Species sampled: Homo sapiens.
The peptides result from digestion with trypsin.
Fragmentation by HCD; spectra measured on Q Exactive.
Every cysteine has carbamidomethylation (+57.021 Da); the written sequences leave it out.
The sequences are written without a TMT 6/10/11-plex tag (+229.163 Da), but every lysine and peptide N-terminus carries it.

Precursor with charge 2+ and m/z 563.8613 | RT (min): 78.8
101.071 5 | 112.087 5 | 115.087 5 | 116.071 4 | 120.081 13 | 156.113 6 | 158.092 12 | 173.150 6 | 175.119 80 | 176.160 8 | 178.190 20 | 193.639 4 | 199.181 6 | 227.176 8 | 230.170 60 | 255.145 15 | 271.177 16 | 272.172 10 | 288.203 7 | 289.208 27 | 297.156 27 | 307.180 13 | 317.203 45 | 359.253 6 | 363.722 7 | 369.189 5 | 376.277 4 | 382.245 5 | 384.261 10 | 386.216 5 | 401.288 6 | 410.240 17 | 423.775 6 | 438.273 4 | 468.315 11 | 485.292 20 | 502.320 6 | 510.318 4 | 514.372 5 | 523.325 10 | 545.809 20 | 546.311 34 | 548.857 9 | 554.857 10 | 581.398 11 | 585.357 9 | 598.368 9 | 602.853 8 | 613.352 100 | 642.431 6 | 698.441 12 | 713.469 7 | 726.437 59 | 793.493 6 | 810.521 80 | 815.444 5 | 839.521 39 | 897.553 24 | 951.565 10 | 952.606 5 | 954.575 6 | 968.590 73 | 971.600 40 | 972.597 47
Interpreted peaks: {"101.071": "Q immonium", "112.087": "R-NH3 immonium", "158.092": "y1-NH3", "175.119": "y1", "199.181": "internal IL-CO", "227.176": "internal IL", "230.170": "tag ion", "271.177": "y2-NH3", "288.203": "y2", "289.208": "a1", "297.156": "internal PAQ", "317.203": "b1", "384.261": "y3-NH3", "401.288": "y3", "410.240": "internal PAQI", "485.292": "b3", "514.372": "y4", "523.325": "internal PAQIL", "554.857": "precursor-H2O(2+)", "585.357": "a4", "613.352": "b4", "642.431": "y5", "698.441": "a5", "713.469": "y6", "726.437": "b5", "793.493": "y7-NH3", "810.521": "y7", "839.521": "b6", "952.606": "b7"}
Potential peptides:
  SPAQILLR, probability 85%
  SPAQILIR, probability 10%
Theoretical neutral mass: 1125.7073 Da
Precursor mass error: +0.7 ppm
Matched intensity: 60%
Bond coverage: 7 of 7
Precursor neutral mass: 1125.708 Da
Order taken from the database: none